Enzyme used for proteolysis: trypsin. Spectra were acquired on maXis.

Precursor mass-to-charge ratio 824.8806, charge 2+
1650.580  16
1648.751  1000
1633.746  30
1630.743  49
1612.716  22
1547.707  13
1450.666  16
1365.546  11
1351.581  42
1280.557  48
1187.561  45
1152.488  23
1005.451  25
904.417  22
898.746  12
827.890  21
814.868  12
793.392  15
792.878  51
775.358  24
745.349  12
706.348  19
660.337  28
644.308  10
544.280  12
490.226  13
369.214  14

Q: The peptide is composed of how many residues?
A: Its length is 15 residues.

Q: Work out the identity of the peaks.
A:
369.214  b4
490.226  y4
644.308  b6
660.337  y6
745.349  b7
775.358  y7
792.878  precursor-CH4SO^2+
1005.451  y9
1152.488  y10
1280.557  y11
1351.581  y12
1450.666  y13
1547.707  y14
1648.751  precursor

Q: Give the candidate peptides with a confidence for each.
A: TPVAQM[Oxidation]TEDAVDAER
Estimated probability: 99%

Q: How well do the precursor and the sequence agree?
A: The error is +3.4 ppm, given a calculated m/z of 824.8778.